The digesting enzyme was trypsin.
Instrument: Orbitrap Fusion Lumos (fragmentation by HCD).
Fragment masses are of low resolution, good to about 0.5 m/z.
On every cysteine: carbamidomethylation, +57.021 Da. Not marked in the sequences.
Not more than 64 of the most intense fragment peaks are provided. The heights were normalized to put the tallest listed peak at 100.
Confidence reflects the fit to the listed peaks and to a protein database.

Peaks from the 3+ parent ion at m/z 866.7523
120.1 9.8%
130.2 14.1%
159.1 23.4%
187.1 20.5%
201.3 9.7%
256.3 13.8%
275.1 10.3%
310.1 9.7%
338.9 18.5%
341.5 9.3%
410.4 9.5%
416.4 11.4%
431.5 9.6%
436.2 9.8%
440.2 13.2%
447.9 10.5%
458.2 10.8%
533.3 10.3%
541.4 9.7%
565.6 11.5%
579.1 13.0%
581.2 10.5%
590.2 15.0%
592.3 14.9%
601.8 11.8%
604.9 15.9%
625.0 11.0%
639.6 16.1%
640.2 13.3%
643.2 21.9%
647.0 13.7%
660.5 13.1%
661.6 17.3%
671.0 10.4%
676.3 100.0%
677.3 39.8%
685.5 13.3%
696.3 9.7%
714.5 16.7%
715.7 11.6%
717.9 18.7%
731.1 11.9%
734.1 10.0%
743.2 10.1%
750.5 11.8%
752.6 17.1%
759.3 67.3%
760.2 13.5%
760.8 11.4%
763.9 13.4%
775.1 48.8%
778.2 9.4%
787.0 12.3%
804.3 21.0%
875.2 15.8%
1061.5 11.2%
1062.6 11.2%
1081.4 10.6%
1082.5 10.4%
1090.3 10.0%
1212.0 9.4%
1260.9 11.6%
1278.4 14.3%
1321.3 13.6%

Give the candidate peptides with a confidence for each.
EKEFFDVWPVLM[+15.9949]GEAQPYSGPR
Confidence in the match: very high, 99%

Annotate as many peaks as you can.
imm(F) 120.1
imm(W) 159.1
b_8++ 541.4
y_5 579.1
y_11++ 604.9
y_12++ 661.6
y_6 676.3
y_6 M+1 677.3
y_14++ 759.3
b_6-H2O 778.2
y_7 804.3
y_8 875.2
y_10 1061.5
b_8 1081.4
y_12 1321.3

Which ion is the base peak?
m/z 676.3 is due to y_6, that is, the last 6 residues (PYSGPR), charge 1+.